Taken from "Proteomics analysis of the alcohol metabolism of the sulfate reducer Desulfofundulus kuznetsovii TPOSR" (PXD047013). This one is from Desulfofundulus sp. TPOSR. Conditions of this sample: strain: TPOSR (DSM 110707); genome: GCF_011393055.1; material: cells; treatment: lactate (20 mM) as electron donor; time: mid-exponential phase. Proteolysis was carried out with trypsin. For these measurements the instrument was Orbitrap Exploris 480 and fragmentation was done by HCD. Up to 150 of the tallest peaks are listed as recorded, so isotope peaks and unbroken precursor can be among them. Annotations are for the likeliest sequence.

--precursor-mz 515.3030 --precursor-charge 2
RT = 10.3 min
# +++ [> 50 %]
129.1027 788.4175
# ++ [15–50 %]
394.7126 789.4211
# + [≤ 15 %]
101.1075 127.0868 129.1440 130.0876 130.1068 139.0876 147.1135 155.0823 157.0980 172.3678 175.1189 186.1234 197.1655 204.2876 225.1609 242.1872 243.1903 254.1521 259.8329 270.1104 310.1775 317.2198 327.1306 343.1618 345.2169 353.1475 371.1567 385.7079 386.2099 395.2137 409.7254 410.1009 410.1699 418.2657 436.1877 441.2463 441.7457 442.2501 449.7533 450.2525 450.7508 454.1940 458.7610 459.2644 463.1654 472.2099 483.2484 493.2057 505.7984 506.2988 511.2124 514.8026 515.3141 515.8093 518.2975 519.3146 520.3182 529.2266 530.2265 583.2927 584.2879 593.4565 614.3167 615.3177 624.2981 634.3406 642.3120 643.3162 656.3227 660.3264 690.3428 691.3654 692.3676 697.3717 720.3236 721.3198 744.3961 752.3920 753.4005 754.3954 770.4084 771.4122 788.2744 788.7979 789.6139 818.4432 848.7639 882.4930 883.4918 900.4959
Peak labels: 147.1135 -> y1 | 317.2198 -> y3 | 418.2657 -> y4 | 519.3146 -> y5 | 634.3406 -> y6 | 691.3654 -> y7 | 788.4175 -> y8 | 394.7126 -> y8^2 | 458.7610 -> y9^2 | 242.1872 -> b2 | 770.4084 -> b8 | 385.7079 -> b8^2 | 129.1027 -> y1-18 | 130.0876 -> y1-17 | 449.7533 -> y9-18^2 | 225.1609 -> b2-17 | 752.3920 -> b8-18 | 506.2988 -> p-18^2 | 127.0868 -> internal PG-28 | 155.0823 -> internal PG | 270.1104 -> internal PGD | 371.1567 -> internal PGDT | 529.2266 -> internal PGDTTG | 101.1075 -> Imm-K | 130.1068 -> y1-18 M+1 | 243.1903 -> b2 M+1 | 386.2099 -> b8^2 M+1 | 395.2137 -> y8^2 M+1 | 459.2644 -> y9^2 M+1 | 520.3182 -> y5 M+1 | 530.2265 -> internal PGDTTG M+1 | 692.3676 -> y7 M+1 | 753.4005 -> b8-18 M+1 | 771.4122 -> b8 M+1 | 789.4211 -> y8 M+1
Best hit: LKPGDTTGIK, almost certain
Modified residues: none
Chemical formula: C45H80N12O15
Monoisotopic mass: 1028.5866 Da
Bonds covered: 9 of 9
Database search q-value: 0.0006
Observed mass: 1028.591 Da
Order taken from the database: none